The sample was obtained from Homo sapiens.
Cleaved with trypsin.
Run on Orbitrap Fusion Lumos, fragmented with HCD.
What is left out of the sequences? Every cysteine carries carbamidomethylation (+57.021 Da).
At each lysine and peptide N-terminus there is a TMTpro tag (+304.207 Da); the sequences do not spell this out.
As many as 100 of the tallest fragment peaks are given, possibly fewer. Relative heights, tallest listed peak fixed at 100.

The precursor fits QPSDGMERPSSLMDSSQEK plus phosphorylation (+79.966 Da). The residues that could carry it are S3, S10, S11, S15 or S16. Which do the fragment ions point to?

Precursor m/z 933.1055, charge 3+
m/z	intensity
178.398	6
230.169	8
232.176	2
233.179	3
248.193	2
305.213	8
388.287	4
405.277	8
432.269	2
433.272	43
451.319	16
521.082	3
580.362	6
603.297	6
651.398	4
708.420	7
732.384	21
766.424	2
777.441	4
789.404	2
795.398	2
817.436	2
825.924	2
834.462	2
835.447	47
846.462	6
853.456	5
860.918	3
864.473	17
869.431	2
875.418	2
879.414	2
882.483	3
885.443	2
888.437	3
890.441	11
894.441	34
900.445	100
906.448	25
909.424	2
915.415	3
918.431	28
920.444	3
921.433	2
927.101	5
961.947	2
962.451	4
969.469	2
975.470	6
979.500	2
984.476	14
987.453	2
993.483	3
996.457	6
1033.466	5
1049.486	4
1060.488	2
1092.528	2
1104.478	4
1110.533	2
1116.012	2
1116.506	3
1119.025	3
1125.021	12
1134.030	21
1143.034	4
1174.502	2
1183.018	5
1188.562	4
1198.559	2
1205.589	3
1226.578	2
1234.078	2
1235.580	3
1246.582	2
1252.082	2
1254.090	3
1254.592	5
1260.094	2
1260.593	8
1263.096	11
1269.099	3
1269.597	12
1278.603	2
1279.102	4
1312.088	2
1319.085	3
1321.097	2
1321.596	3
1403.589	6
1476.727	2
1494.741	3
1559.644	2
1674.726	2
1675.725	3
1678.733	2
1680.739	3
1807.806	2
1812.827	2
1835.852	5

The assignment to S16 agrees with y4 at 875.418 and b15++ at 961.947, while the assignment to S15 does not. b14++ at 918.431, y5 at 962.451 and b14 at 1835.852 can be explained by S16 but not by S11. The modification must be on S16, not on S10, to fit b14++ at 918.431, y5 at 962.451 and b14 at 1835.852. The modification sits at S16, so the peptide is QPSDGMERPSSLMDSS[Phospho]QEK.

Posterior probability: 0.99
Assigned peaks: tag ion at 305.213, a1 at 405.277, b1 at 433.272, y1 at 451.319, y2 at 580.362, b8++ at 603.297, y3 at 708.420, b4 at 732.384, y4-H3PO4 at 777.441, b5 at 789.404, b12++ at 795.398, y12-H3PO4++ at 825.924, b13++ at 860.918, y5-H3PO4 at 864.473, y4 at 875.418, y13-H3PO4++ at 890.441, parent-H3PO4+++ at 900.445, b14-H2O++ at 909.424, b14++ at 918.431, b6 at 920.444, parent-H2O+++ at 927.101, b15++ at 961.947, y5 at 962.451, y6-H3PO4 at 979.500, y15-H3PO4++ at 984.476, b16-H3PO4++ at 996.457, y15++ at 1033.466, b7 at 1049.486, b17-H3PO4++ at 1060.488, y7-H3PO4 at 1110.533, y18-H3PO4++ at 1134.030, y18-NH3++ at 1174.502, y18++ at 1183.018, b8-NH3 at 1188.562, b8 at 1205.589, y8 at 1321.596, y11-H3PO4 at 1494.741, b14 at 1835.852